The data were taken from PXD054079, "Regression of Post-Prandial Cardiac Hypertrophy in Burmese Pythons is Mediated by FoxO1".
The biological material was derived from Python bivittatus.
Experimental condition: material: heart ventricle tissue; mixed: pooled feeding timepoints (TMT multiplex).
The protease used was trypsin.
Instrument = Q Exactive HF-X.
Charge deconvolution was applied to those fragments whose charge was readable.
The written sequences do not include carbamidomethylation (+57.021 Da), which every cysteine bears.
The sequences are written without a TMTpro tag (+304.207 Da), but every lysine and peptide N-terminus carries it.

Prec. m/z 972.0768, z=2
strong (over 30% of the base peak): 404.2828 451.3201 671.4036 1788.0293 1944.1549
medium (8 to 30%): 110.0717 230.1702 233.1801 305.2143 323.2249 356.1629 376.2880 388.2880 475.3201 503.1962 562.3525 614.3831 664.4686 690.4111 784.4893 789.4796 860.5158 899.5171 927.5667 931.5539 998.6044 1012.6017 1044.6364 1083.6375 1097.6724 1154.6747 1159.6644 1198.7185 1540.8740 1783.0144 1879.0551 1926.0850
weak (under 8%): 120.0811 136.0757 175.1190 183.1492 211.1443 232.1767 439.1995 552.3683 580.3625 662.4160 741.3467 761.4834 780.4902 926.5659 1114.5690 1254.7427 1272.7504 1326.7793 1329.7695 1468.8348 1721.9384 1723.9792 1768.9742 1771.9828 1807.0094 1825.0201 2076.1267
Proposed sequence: VASQVAALDLGYK
ID confidence: 99%
Next best: -
PTMs: only the fixed ones; Elemental formula: C76[13C]14H149N17[15N]4O25; Theoretical neutral mass: 1942.1385 Da; Matched intensity: 49%; From protein: NADH-ubiquinone oxidoreductase 75 kDa subunit, mitochondrial (NDUFS1, A0A9F2R522); Species: Python bivittatus
Peak identities:
136.0757,immonium Y
305.2143,tag ion
376.2880,a1+
404.2828,b1+
451.3201,y1+
475.3201,b2+
562.3525,b3+
614.3831,y2+
662.4160,a4+
671.4036,y3+
690.4111,b4+
761.4834,a5+
784.4893,y4+
789.4796,b5+
860.5158,b6+
899.5171,y5+
931.5539,b7+
1012.6017,y6+
1044.6364,b8+
1083.6375,y7+
1154.6747,y8+
1159.6644,b9+
1254.7427,b10-H2O+
1272.7504,b10+
1329.7695,b11+
1468.8348,y11+